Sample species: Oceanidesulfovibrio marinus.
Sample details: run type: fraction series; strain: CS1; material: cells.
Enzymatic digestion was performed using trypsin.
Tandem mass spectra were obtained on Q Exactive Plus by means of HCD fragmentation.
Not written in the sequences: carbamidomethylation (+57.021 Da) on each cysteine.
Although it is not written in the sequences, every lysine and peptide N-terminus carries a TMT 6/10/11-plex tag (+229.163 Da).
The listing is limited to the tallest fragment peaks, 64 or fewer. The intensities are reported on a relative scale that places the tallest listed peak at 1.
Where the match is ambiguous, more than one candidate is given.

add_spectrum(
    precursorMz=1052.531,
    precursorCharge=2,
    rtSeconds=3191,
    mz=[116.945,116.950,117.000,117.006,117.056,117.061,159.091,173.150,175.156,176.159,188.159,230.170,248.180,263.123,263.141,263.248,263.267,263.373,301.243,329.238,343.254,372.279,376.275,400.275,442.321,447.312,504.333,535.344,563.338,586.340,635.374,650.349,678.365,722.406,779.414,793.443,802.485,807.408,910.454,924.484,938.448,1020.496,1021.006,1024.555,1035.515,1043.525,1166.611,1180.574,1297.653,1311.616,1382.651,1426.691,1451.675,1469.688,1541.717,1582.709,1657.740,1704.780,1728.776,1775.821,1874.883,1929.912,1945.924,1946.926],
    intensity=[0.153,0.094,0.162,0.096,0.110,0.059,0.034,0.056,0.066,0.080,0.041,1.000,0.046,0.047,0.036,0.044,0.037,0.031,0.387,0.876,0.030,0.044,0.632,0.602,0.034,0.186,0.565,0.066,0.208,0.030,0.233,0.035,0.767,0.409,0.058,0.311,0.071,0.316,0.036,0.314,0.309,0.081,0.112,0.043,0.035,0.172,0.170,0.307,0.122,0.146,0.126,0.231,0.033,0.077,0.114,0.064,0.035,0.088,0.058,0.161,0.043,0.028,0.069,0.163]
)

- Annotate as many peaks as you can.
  {"230.170": "intact tag", "329.238": "b1", "678.365": "b4", "376.275": "y1", "400.275": "b2", "504.333": "y3", "722.406": "y5", "301.243": "a1", "807.408": "b5", "924.484": "y7", "793.443": "y6", "938.448": "b6", "1180.574": "b8", "635.374": "y4", "1426.691": "y11", "563.338": "b3", "447.312": "y2", "1043.525": "p-H2O++", "1166.611": "y9", "1775.821": "y14", "1311.616": "b9", "1382.651": "b10", "1297.653": "y10", "1541.717": "y12", "1704.780": "y13", "1469.688": "b11", "535.344": "a3", "1582.709": "b12-H2O", "779.414": "a5", "1728.776": "b14", "372.279": "a2", "910.454": "a6", "1035.515": "y8-H2O", "1657.740": "b13", "1451.675": "b11-H2O"}

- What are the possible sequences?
  VAYDEMLEMASMGAK
How sure: 0.99

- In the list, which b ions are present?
  b1, b2, b3, b4, b5, b6, b8, b9, b10, b11, b13 and b14.

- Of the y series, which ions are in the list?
  y1, y2, y3, y4, y5, y6, y7, y9, y10, y11, y12, y13 and y14.

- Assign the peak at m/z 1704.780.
  At m/z 1704.780: y13, corresponding to the last 13 residues (YDEMLEMASMGAK), charge 1+.